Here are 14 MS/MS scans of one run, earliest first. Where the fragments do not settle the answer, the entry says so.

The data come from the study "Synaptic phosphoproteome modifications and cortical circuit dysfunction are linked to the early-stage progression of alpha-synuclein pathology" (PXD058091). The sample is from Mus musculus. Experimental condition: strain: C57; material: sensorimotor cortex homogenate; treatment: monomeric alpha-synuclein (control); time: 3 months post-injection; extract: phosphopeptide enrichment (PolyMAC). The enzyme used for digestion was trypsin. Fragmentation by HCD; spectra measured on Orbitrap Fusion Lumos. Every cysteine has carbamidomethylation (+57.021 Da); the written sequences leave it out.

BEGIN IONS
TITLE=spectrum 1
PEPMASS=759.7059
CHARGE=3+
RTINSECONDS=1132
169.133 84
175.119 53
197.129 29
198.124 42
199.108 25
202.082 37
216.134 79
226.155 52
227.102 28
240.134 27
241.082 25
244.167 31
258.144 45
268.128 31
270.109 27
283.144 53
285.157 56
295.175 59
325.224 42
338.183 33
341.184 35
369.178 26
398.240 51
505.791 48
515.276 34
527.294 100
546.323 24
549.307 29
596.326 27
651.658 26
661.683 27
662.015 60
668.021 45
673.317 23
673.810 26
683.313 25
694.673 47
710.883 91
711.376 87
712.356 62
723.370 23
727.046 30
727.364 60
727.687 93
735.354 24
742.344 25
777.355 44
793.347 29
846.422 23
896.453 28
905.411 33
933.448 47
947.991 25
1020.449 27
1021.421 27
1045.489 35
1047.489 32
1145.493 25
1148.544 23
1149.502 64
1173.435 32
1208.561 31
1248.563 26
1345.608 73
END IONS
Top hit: SKS[Phospho]PKPVKPVEDEDDTGLQK
Estimated probability: 0.85
Precursor error: +0.9 ppm | Matched intensity: 26% | Precursor neutral mass: 2276.096 Da
Identified fragments:
  546.323 y5
  905.411 y8 +EDD
  1020.449 y9 +D
  1149.502 y10 +E
  1248.563 y11 +V
  1345.608 y12 +P
  673.317 y12 2+
  947.991 y17 2+
  216.134 b2 +SK
  515.276 b9 2+
  258.144 y2-NH3
  198.124 b2-H2O
  199.108 b2-NH3
  285.157 b3-H3PO4
  896.453 b17-H3PO4 2+
  727.046 p-H3PO4 3+
  325.224 internal KPV

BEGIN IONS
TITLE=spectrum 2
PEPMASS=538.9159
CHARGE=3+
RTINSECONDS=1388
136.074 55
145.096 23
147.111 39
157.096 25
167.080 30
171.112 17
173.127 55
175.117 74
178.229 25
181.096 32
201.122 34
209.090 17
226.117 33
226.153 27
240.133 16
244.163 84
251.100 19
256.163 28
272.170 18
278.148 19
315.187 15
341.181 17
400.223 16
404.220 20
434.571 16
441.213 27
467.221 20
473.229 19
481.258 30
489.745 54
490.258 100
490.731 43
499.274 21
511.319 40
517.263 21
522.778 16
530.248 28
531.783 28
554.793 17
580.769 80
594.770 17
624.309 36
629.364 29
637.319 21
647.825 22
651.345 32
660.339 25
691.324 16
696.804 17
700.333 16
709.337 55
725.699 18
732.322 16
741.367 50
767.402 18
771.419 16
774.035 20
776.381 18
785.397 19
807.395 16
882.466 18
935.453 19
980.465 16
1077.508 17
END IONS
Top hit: VGSLT[Phospho]PPSS[Phospho]PKTQR
Estimated probability: 0.75
Alternative assignments: VGSLT[Phospho]PPS[Phospho]SPKTQR 0.25
Same sequence; the site is what is uncertain.
Precursor neutral mass: 1613.726 Da
Identified fragments (top candidate):
  175.117 y1 +R
  404.220 y3 +TQ
  629.364 y5 +PK
  315.187 y5 2+
  980.465 y8 +PSS[Phospho]
  490.731 y8 2+
  1077.508 y9 +P
  157.096 b2 +VG
  732.322 b7
  882.466 y8-H3PO4
  490.258 y9-H3PO4 2+
  530.248 y9-H2O 2+
  580.769 y10-H3PO4 2+
  637.319 y11-H3PO4 2+
  709.337 y13-H3PO4 2+
  226.117 b3-H2O

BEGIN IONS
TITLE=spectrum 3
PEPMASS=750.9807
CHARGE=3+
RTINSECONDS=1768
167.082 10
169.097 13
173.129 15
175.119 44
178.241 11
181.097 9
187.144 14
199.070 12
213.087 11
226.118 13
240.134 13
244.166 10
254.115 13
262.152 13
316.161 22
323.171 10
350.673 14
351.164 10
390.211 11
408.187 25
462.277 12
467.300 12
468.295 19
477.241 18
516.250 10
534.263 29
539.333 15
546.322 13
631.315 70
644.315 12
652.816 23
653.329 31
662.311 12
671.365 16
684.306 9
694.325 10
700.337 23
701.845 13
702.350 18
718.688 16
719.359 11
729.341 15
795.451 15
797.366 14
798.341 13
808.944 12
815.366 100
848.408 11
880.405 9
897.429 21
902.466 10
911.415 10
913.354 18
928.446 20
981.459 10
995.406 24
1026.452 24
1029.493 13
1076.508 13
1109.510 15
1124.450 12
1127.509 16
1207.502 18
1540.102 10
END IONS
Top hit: KVAS[Phospho]VEEGDETLDS[Phospho]PGSQSR
Estimated probability: 0.99
Precursor error: +5.0 ppm | Matched intensity: 43% | Precursor neutral mass: 2249.920 Da
Identified fragments:
  175.119 y1 +R
  262.152 y2 +S
  390.211 y3 +Q
  477.241 y4 +S
  534.263 y5 +G
  631.315 y6 +P
  316.161 y6 2+
  995.406 b9
  1124.450 b10 +E
  516.250 y5-H2O
  700.337 y7-H3PO4
  350.673 y7-H3PO4 2+
  815.366 y8-H3PO4
  408.187 y8-H3PO4 2+
  928.446 y9-H3PO4
  1029.493 y10-H3PO4
  467.300 b5-H3PO4
  897.429 b9-H3PO4

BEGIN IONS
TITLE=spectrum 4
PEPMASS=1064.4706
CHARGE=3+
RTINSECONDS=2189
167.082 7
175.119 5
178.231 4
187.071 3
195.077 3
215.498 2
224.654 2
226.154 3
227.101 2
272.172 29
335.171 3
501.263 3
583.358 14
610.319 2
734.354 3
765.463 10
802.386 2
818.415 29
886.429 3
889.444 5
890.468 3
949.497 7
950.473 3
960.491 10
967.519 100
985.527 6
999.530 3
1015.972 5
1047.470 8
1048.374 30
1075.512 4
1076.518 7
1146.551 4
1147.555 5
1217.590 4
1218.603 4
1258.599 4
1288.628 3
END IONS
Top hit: ADEPS[Phospho]PPAEEKDEGGGKEAAADAAPGPSASFR
Estimated probability: 0.90
Precursor error: +5.4 ppm | Matched intensity: 22% | Precursor neutral mass: 3190.390 Da
Identified fragments:
  175.119 y1 +R
  818.415 y8
  889.444 y9 +A
  960.491 y10 +A
  1075.512 y11 +D
  1146.551 y12 +A
  1217.590 y13 +A
  1288.628 y14 +A
  187.071 b2 +AD
  1147.555 y12 isotope
  1218.603 y13 isotope

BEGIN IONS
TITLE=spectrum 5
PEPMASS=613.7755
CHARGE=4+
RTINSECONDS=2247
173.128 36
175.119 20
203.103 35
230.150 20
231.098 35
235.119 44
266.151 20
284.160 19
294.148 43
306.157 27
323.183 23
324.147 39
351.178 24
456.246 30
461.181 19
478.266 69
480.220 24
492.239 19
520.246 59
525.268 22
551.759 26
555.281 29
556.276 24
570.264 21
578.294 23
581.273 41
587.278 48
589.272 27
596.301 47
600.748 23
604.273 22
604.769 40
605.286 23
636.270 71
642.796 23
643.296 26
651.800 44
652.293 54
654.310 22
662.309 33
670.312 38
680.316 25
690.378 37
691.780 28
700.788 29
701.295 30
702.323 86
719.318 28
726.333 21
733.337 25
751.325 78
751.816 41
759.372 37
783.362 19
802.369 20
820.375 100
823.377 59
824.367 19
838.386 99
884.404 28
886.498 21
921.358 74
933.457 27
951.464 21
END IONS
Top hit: APHWTSASLTEAAAHPHS[Phospho]PEM[Oxidation]K
Estimated probability: 0.99
Precursor error: +2.1 ppm | Matched intensity: 54% | Precursor neutral mass: 2451.073 Da
Identified fragments:
  294.148 y2 +M[Oxidation]K
  520.246 y4 +PE
  921.358 y7 +PHS[Phospho]
  461.181 y7 2+
  600.748 y10 2+ +AAH
  636.270 y11 2+ +A
  700.788 y12 2+ +E
  306.157 b3 +APH
  492.239 b4 +W
  680.316 b6 +TS
  838.386 b8 +AS
  951.464 b9 +L
  230.150 y2-CH4SO
  456.246 y4-CH4SO
  726.333 y6-H3PO4
  823.377 y7-H3PO4
  551.759 y10-H3PO4 2+
  587.278 y11-H3PO4 2+
  651.800 y12-H3PO4 2+
  691.780 y12-H2O 2+
  702.323 y13-H3PO4 2+
  733.337 b7-H2O
  820.375 b8-H2O
  933.457 b9-H2O
  203.103 internal TE-CO
  231.098 internal TE
  235.119 internal PH
  324.147 internal HW
  351.178 internal AAAH
  701.295 y12 2+ isotope

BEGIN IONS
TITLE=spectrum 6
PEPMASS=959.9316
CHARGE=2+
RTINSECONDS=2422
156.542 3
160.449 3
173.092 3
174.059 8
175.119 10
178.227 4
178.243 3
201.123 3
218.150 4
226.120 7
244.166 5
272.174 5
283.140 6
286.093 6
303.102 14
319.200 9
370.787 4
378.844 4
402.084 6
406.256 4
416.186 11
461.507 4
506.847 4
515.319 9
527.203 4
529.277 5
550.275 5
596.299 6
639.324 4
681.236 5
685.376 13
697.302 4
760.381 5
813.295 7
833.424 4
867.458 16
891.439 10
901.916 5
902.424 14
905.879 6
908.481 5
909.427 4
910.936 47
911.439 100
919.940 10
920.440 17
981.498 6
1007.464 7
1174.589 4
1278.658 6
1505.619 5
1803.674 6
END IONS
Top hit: [Acetyl]-MEIQSGPQPGS[Phospho]PGRAER
Estimated probability: 0.90
Precursor error: +4.3 ppm | Matched intensity: 46% | Precursor neutral mass: 1917.849 Da
Identified fragments:
  175.119 y1 +R
  685.376 y6
  174.059 b1 +[Acetyl]-M
  303.102 b2 +E
  416.186 b3 +I
  639.324 y13-H3PO4 2+
  910.936 p-H3PO4 2+
  283.140 internal GPQ
  911.439 p-H3PO4 2+ isotope

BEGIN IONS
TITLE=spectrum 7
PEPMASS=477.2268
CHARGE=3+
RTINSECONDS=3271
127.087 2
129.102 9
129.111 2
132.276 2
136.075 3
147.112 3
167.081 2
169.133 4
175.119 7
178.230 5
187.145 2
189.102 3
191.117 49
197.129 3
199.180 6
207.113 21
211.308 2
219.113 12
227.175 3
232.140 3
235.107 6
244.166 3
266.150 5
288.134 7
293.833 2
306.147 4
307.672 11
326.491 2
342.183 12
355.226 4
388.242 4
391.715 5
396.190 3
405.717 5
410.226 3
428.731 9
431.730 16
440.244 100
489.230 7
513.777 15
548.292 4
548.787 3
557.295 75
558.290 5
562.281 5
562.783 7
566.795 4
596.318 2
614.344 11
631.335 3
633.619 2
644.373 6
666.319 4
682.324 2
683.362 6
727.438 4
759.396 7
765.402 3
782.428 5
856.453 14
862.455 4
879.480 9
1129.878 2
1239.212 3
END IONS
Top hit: AFSFPVS[Phospho]PERGR
Estimated probability: 0.99
Precursor error: +2.4 ppm | Matched intensity: 68% | Precursor neutral mass: 1428.659 Da
Identified fragments:
  175.119 y1 +R
  232.140 y2 +G
  388.242 y3 +R
  614.344 y5 +PE
  307.672 y5 2+
  489.230 y8 2+ +PVS[Phospho]
  219.113 b2 +AF
  306.147 b3 +S
  596.318 y5-H2O
  683.362 y6-H3PO4
  342.183 y6-H3PO4 2+
  782.428 y7-H3PO4
  391.715 y7-H3PO4 2+
  879.480 y8-H3PO4
  440.244 y8-H3PO4 2+
  513.777 y9-H3PO4 2+
  557.295 y10-H3PO4 2+
  288.134 b3-H2O
  191.117 a2
  169.133 internal PV-CO
  197.129 internal PV
  207.113 internal FS-CO
  235.107 internal FS

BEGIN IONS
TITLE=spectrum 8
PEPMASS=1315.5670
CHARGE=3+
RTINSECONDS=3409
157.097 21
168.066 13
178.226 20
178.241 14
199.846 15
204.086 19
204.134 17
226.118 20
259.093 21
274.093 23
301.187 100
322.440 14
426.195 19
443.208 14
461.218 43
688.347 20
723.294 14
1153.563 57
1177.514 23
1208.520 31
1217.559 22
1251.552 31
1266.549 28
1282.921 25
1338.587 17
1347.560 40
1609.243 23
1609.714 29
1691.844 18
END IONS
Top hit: GVEEGSAPAGCGFRPASSENEEMKTDPGS[Phospho]IENLCPGK
Estimated probability: 0.60
Precursor neutral mass: 3943.679 Da
Identified fragments:
  204.134 y2 +GK
  301.187 y3 +P
  461.218 y4 +C
  688.347 y6 +NL
  1251.552 y11
  157.097 b2 +GV
  1347.560 b26 2+
  443.208 y4-H2O
  1153.563 y11-H3PO4
  1609.243 y30-H3PO4 2+
  1338.587 b26-H2O 2+
  1282.921 p-H3PO4 3+
  226.118 internal PAG
  259.093 internal EE

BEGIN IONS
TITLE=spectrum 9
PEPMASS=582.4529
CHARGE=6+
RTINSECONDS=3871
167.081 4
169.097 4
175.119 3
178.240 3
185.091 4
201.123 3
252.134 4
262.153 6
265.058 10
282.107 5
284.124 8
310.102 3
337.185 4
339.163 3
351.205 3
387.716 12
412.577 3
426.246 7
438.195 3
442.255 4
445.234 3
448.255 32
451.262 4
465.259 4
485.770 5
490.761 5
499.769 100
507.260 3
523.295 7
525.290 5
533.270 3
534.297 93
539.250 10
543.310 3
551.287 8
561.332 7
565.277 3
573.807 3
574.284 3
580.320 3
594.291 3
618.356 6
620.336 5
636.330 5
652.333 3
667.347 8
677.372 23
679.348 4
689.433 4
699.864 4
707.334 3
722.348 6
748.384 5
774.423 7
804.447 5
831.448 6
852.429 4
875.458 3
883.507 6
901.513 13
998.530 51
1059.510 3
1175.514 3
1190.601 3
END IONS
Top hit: EQVVT[Phospho]PPAASDIPADSPAPAPPGPTGSAGPPGPPGPR
Estimated probability: 0.65
Alternative assignments: EQVVTPPAASDIPADS[Phospho]PAPAPPGPTGSAGPPGPPGPR 0.15; EQVVTPPAAS[Phospho]DIPADSPAPAPPGPTGSAGPPGPPGPR 0.05
Same sequence; the site is what is uncertain.
Precursor neutral mass: 3488.674 Da
Identified fragments (top candidate):
  175.119 y1 +R
  426.246 y4 +PGP
  523.295 y5 +P
  262.153 y5 2+
  580.320 y6 +G
  677.372 y7 +P
  774.423 y8 +P
  387.716 y8 2+
  831.448 y9 +G
  699.864 y16 2+
  748.384 y17 2+ +P
  339.163 b3-H2O
  636.330 b6-H3PO4
  875.458 b9-H3PO4
  1190.601 b12-H3PO4

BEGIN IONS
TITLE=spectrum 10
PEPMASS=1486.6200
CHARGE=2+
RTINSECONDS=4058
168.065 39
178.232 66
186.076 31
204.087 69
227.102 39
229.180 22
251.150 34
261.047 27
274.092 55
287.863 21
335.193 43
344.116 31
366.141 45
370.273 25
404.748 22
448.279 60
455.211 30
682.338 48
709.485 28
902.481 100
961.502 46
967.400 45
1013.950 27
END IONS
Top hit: LHGGFDS[Phospho]DCSEDGEALNGEPELDLTSK
Estimated probability: 0.40
Alternative assignments: LHGGFDSDCS[Phospho]EDGEALNGEPELDLTSK 0.20
Same sequence; the site is what is uncertain.
Precursor neutral mass: 2971.225 Da
Identified fragments (top candidate):
  335.193 y3 +TSK
  448.279 y4 +L
  902.481 y8
  251.150 b2 +LH
  455.211 internal PELD

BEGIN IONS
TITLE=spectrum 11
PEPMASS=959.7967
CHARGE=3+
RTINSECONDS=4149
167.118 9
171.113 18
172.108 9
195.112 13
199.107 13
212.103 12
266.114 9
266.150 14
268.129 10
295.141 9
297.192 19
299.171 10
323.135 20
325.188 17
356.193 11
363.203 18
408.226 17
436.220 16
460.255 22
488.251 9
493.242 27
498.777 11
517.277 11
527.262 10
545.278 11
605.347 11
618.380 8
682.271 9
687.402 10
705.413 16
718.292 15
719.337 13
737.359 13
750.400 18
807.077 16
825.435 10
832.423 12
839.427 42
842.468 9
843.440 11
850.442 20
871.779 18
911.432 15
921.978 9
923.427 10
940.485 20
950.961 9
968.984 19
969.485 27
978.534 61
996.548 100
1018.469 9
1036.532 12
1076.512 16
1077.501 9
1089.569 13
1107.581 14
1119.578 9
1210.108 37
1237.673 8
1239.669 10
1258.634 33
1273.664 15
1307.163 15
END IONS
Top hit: GLQGPGLGYPTSS[Phospho]TEDLQPGHSSASLIK
Estimated probability: 0.25
Alternative assignments: GLQGPGLGYPTS[Phospho]STEDLQPGHSSASLIK 0.25; GLQGPGLGYPTSST[Phospho]EDLQPGHSSASLIK 0.20; GLQGPGLGYPT[Phospho]SSTEDLQPGHSSASLIK 0.15
Same sequence; the site is what is uncertain.
Precursor neutral mass: 2876.368 Da
Identified fragments (top candidate):
  618.380 y6
  705.413 y7 +S
  842.468 y8 +H
  996.548 y10 +PG
  498.777 y10 2+
  171.113 b2 +GL
  299.171 b3 +Q
  356.193 b4 +G
  843.440 b9
  940.485 b10 +P
  687.402 y7-H2O
  978.534 y10-H2O
  1107.581 y11-NH3
  968.984 y19-H3PO4 2+
  436.220 b5-NH3
  493.242 b6-NH3
  212.103 internal GPG
  325.188 internal GPGL
  488.251 internal PGLGY
  969.485 y19-H3PO4 2+ isotope

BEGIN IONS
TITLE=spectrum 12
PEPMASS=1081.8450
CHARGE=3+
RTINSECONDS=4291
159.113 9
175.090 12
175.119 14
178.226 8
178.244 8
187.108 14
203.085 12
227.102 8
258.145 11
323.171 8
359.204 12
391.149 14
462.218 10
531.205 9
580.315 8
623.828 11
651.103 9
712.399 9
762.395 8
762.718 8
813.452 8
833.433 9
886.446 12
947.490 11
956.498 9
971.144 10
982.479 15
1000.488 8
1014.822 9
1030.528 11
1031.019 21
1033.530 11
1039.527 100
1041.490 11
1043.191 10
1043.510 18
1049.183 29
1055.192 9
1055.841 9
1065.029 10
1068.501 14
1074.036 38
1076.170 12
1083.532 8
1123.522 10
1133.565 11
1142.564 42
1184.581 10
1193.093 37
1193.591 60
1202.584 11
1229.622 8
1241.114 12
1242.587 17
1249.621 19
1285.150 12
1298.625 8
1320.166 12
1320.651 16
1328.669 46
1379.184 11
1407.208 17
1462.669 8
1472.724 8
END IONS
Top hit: MAMGVSALTHS[Phospho]PSSSSISSVSSVASSVGGRPSR
Estimated probability: 0.85
Precursor error: +2.2 ppm | Matched intensity: 56% | Precursor neutral mass: 3242.513 Da
Identified fragments:
  175.119 y1 +R
  359.204 y3 +PS
  580.315 y12 2+
  623.828 y13 2+ +S
  947.490 y20 2+
  1039.527 y22 2+ +PS
  1298.625 y26 2+
  203.085 b2 +MA
  391.149 b4 +MG
  956.498 y10-NH3
  1229.622 y13-NH3
  982.479 y21-NH3 2+
  1030.528 y22-H2O 2+
  1031.019 y22-NH3 2+
  1074.036 y23-H3PO4 2+
  1142.564 y24-H3PO4 2+
  1193.093 y25-H3PO4 2+
  1285.150 y27-H3PO4 2+
  1068.501 b11-H3PO4
  175.090 a2
  1049.183 p-H3PO4 3+
  1076.170 p-NH3 3+
  159.113 internal VS-CO
  187.108 internal VS
  258.145 internal VSA
  1193.591 y25-H3PO4 2+ isotope

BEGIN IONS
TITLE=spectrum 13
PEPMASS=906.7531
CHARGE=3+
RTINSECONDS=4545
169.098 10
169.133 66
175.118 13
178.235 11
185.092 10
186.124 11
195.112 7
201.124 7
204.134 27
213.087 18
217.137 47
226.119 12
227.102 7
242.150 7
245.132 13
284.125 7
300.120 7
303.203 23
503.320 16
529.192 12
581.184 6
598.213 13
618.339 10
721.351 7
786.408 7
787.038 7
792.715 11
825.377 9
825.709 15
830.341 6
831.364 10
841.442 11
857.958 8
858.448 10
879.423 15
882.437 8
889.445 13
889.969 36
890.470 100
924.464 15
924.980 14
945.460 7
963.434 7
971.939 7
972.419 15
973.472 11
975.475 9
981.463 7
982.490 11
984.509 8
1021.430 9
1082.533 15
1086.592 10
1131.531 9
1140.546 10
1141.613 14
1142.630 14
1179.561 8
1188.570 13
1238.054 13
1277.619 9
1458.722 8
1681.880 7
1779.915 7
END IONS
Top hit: IMPDSNDS[Phospho]PPAEREPGEVVDSLVGK
Estimated probability: 0.90
Precursor error: +4.4 ppm | Matched intensity: 34% | Precursor neutral mass: 2717.237 Da
Identified fragments:
  204.134 y2 +GK
  303.203 y3 +V
  503.320 y5 +SL
  618.339 y6 +D
  1681.880 y16
  841.442 y16 2+
  889.969 y17 2+ +P
  973.472 y18 2+ +S[Phospho]
  1131.531 y21 2+ +SND
  825.377 y23 3+ +PD
  245.132 b2 +IM
  186.124 y2-H2O
  1082.533 y21-H3PO4 2+
  1188.570 y23-H3PO4 2+
  217.137 a2
  284.125 internal EPG
  300.120 internal PDS
  529.192 internal PDSND
  825.709 y23 3+ isotope

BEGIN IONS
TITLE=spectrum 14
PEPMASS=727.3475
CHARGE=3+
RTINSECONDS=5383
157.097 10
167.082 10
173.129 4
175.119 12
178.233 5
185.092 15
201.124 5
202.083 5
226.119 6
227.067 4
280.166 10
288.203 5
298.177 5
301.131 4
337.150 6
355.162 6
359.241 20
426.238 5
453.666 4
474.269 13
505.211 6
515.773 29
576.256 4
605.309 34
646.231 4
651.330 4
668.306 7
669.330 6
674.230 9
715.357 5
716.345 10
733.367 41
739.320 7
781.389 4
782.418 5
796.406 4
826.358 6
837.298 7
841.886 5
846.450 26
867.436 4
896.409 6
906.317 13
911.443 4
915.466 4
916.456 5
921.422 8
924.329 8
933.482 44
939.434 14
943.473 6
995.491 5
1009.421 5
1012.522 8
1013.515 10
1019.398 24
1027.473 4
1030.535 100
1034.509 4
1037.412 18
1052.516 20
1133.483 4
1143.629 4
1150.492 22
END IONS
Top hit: SNS[Phospho]PAHYSLLPSLQMDALR
Estimated probability: 0.98
Precursor error: +3.4 ppm | Matched intensity: 84% | Precursor neutral mass: 2179.021 Da
Identified fragments:
  175.119 y1 +R
  288.203 y2 +L
  359.241 y3 +A
  474.269 y4 +D
  605.309 y5 +M
  733.367 y6 +Q
  846.450 y7 +L
  933.482 y8 +S
  1030.535 y9 +P
  515.773 y9 2+
  1143.629 y10 +L
  202.083 b2 +SN
  674.230 b6
  837.298 b7 +Y
  924.329 b8 +S
  1037.412 b9 +L
  1150.492 b10 +L
  715.357 y6-H2O
  716.345 y6-NH3
  915.466 y8-H2O
  916.456 y8-NH3
  1012.522 y9-H2O
  1013.515 y9-NH3
  576.256 b6-H3PO4
  739.320 b7-H3PO4
  826.358 b8-H3PO4
  906.317 b8-H2O
  453.666 b8-H2O 2+
  939.434 b9-H3PO4
  1019.398 b9-H2O
  1052.516 b10-H3PO4
  1009.421 a9
  157.097 internal PS-CO
  167.082 internal PS-H2O
  173.129 internal SL-CO
  185.092 internal PS
  201.124 internal SL
  280.166 internal LPS-H2O
  298.177 internal LPS
  301.131 internal HY
  426.238 internal PSLQ